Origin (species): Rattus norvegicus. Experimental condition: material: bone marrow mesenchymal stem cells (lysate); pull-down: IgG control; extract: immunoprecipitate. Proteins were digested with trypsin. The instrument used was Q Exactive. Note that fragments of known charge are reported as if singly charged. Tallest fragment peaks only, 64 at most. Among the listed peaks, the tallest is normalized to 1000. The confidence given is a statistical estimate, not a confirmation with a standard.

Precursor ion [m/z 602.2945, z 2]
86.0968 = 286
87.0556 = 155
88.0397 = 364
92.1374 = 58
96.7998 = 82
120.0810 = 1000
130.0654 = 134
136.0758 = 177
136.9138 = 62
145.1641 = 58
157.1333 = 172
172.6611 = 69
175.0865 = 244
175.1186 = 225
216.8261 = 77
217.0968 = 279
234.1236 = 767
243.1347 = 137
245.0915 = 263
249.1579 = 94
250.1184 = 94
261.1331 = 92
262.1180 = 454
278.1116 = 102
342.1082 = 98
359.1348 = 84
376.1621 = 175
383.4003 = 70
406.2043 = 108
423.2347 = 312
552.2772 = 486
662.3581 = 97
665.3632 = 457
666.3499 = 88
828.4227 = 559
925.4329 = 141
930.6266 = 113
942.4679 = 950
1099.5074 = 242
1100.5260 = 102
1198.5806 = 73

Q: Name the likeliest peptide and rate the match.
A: NFNYIEFTR (firm, 99%)

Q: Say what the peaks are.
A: 86.0968: immonium L/I, 87.0556: a1, 120.0810: immonium F, 136.0758: immonium Y, 175.1186: y1, 234.1236: a2, 243.1347: internal-IE, 245.0915: b2-17, 250.1184: internal-NY-28, 262.1180: b2, 278.1116: internal-NY, 359.1348: b3-17, 376.1621: b3, 406.2043: y3-17, 423.2347: y3, 552.2772: y4, 665.3632: y5, 828.4227: y6, 925.4329: y7-17, 942.4679: y7

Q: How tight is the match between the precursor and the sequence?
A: The computed m/z is 602.2933; the error is therefore +2.0 ppm.

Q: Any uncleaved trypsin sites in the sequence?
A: There are none.

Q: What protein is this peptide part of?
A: Myosin regulatory light chain RLC-A (Rlc-a, P13832), residues 153 to 161 (not unique: other genes encoding it, 3).